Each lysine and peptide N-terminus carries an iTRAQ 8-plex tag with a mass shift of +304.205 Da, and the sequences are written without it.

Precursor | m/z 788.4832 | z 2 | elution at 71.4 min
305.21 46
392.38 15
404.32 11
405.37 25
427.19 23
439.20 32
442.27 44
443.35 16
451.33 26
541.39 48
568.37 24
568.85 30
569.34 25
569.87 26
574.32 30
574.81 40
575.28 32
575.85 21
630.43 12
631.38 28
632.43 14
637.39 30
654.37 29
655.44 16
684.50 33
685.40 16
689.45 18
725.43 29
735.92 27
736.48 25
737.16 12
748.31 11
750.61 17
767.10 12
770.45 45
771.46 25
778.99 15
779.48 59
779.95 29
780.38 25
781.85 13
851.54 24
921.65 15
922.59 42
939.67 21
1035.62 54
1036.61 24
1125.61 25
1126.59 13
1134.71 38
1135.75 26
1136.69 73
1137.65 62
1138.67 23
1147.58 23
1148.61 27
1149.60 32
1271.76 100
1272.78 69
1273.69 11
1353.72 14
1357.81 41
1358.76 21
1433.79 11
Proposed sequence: HVLATLGEK - 0.99
Modifications: only the fixed ones
Theoretical neutral mass: 1574.9606 Da
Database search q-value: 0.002
Precursor neutral mass: 1574.952 Da
Peaks accounted for: 442.27 b1, 443.35 b1 iso1, 451.33 y1, 541.39 b2, 637.39 y3, 654.37 b3, 655.44 b3 iso1, 725.43 b4, 750.61 y4, 779.48 prec-18^2+, 851.54 y5, 921.65 b6-18, 922.59 y6, 939.67 b6, 1035.62 y7, 1036.61 y7 iso1, 1125.61 b8, 1126.59 b8 iso1, 1134.71 y8, 1135.75 y8 iso1

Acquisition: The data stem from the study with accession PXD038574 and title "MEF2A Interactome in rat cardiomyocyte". The sample was taken from Rattus norvegicus. The sample: strain: Sprague Dawley; material: primary neonatal cardiomyocytes; treatment: anti-Flag immunoprecipitation; medium: DMEM/F12 with 10% fetal bovine serum; mixed conditions: 3 Flag-MEF2A transfected and 3 non-transfected control IPs. Digestion enzyme: trypsin. Note that the data were acquired on Orbitrap Fusion with CID fragmentation. Expect fragment mass errors of up to 0.5 m/z.